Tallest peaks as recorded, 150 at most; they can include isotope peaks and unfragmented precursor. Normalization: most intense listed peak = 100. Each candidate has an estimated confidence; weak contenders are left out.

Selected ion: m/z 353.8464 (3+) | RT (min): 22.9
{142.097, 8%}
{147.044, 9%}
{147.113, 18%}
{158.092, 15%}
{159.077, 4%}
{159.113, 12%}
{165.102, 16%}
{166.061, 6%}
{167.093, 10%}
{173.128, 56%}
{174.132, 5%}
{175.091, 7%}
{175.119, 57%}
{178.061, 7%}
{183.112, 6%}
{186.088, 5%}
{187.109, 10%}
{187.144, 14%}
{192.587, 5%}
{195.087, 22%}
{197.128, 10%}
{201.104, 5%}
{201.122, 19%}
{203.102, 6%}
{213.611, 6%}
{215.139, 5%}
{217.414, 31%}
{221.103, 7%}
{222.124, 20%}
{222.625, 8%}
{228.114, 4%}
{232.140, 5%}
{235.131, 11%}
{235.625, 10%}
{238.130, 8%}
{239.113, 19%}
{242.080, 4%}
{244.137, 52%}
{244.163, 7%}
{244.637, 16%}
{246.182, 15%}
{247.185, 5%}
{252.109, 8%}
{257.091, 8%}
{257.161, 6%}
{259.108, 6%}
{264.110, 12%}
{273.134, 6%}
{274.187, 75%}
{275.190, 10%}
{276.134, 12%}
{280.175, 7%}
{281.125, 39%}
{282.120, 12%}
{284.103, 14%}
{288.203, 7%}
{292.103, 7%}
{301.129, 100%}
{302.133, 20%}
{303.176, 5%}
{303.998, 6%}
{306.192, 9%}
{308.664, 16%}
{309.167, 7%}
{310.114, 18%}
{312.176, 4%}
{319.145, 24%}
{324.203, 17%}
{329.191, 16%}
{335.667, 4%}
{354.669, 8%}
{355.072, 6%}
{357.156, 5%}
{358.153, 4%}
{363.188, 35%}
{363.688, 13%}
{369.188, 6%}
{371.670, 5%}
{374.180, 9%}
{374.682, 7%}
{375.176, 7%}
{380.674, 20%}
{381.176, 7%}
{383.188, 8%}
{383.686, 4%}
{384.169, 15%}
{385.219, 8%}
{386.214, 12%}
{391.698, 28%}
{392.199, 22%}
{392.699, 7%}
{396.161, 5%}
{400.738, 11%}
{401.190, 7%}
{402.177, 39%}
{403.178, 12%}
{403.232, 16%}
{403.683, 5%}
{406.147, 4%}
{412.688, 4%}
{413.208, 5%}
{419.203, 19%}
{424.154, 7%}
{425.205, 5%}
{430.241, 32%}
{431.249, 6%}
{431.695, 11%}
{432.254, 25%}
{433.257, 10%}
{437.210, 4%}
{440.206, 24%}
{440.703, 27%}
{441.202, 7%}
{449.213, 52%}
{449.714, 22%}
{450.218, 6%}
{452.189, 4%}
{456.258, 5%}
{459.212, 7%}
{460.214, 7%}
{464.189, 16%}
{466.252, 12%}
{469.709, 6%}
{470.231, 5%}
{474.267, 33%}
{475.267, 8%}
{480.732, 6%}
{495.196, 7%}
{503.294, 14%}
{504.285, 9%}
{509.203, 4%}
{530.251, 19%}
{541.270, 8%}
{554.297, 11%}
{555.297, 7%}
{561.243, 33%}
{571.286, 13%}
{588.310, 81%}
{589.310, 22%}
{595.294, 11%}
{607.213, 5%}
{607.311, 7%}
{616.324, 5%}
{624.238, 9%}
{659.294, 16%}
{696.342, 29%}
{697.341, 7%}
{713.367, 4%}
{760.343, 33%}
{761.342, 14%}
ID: VSITEAM[+15.9949]HR
Estimated confidence: probable, 90%
PTMs: oxidation on M7
Share of listed intensity explained: 14%
Bond coverage: 8 of 8
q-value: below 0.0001
Protein's organism: Bos taurus
Neutral mass: 1058.517 Da
Residues whose order the peaks leave open: none
Peak annotations: 175.119 y1, 312.176 y2, 459.212 y3, 530.251 y4, 659.294 y5, 760.343 y6, 380.674 y6++, 480.732 y8++, 187.109 b2, 158.092 y1-NH3, 441.202 y3-H2O, 466.252 y4-CH4SO, 595.294 y5-CH4SO, 696.342 y6-CH4SO, 371.670 y6-H2O++, 159.113 a2, 381.176 y6++ isotope, 697.341 y6-CH4SO isotope, 761.342 y6 isotope

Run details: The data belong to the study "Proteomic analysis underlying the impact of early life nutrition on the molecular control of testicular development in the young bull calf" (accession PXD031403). Derived from Bos taurus. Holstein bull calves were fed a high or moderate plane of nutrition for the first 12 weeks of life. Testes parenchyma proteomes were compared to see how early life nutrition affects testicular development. Sample conditions: material: testes parenchyma. Protein digestion was performed with trypsin. Instrument: Q Exactive, HCD.